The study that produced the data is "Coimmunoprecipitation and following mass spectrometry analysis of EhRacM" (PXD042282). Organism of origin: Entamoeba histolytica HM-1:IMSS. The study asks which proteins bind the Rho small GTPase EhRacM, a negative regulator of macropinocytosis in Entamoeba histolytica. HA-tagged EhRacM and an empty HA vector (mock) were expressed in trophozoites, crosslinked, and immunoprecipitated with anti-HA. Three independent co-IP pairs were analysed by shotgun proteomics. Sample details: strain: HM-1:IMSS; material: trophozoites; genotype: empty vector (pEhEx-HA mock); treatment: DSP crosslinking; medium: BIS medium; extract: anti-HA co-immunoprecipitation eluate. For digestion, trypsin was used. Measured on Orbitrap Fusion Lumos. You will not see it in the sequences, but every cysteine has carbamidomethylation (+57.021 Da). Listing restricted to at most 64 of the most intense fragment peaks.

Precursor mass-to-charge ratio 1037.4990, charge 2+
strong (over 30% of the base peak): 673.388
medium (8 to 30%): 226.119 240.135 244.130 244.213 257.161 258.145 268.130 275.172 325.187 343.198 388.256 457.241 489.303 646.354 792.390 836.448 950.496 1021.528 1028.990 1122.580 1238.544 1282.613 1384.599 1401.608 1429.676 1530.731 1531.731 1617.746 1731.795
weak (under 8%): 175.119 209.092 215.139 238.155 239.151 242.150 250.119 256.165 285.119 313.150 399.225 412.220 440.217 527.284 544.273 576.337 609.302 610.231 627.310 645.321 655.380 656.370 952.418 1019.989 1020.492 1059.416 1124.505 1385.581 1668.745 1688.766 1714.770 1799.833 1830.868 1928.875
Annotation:
215.139	internal-TI
226.119	b2-H2O
242.150	internal-IQ
244.130	b2
257.161	y2-H2O
258.145	y2-NH3
275.172	y2
325.187	b3-H2O
343.198	b3
388.256	y3
399.225	internal-PSTI
440.217	b4-NH3
457.241	b4
489.303	y4
527.284	internal-PSTIQ
544.273	b5
576.337	y5
627.310	b6-H2O
645.321	b6
655.380	y6-H2O
673.388	y6
792.390	b7
836.448	y7
950.496	y8
952.418	b8
1021.528	y9
1028.990	precursor-NH3^2+
1122.580	y10
1124.505	b10
1238.544	b11
1282.613	y11
1401.608	b12
1429.676	y12
1530.731	y13
1531.731	y13 13C
1617.746	y14
1668.745	b15-H2O
1714.770	y15-NH3
1731.795	y15
1799.833	b16
1830.868	y16
Likeliest peptide: DKVNSTFCTANYPSTIQK
Assignment confidence: very high, 99%
Modifications: only the fixed ones
Formula: C89H140N24O31S
Theoretical neutral mass: 2072.9837 Da
Mass error: -0.1 ppm
Bond coverage: 15 of 17
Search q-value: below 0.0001
Protein: Uncharacterized protein (EHI_135090, C4M0Z5)
Position in protein: 44-61
Observed mass: 2072.983 Da
Order not fixed by the main ion series: D1-K2, Q17-K18